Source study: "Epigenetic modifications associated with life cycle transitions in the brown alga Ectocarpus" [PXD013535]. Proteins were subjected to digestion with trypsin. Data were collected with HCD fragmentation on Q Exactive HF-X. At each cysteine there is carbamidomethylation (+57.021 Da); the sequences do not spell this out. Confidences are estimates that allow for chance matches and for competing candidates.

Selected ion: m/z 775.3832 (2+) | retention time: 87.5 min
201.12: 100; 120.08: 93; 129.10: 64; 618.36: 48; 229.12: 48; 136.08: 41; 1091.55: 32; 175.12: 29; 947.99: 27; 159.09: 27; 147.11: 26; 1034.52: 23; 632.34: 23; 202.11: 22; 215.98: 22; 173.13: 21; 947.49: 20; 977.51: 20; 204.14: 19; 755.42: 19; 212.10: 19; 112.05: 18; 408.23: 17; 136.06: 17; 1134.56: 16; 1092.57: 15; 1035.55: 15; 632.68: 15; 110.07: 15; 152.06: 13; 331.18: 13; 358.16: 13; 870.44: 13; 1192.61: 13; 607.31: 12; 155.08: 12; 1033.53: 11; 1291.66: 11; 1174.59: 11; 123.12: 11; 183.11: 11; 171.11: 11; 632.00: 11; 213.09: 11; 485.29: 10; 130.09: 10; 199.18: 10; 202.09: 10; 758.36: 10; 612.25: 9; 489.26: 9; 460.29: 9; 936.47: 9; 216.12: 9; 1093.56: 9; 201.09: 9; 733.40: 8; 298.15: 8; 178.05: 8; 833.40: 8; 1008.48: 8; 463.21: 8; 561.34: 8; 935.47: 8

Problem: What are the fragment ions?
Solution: y1+ +K = 147.11 | y2+ +G = 204.14 | y4+ +GF = 408.23 | y6+ +PL = 618.36 | y7+ +D = 733.40 | y9+ +PF = 977.51 | y9++ = 489.26 | y10+ +G = 1034.52 | y11+ +G = 1091.55 | y12+ +T = 1192.61 | b2+ +DI = 229.12 | b3+ +E = 358.16 | y1-H2O+ = 129.10 | y1-NH3+ = 130.09 | y12-H2O+ = 1174.59 | a2+ = 201.12 | internal-GP = 155.08 | internal-LG = 171.11 | internal-GGP = 212.10 | internal-DP = 213.09 | imm F = 120.08

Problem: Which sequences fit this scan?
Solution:
* DIETGGPFDPLGFGK, probability 0.99

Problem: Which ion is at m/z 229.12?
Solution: m/z 229.12 represents b2+, namely the first 2 residues (DI), charge 1+.

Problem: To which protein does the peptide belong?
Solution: Light harvesting complex protein (LHCP5, D8LDI3), residues 68 to 82.

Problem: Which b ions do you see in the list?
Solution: b2 and b3.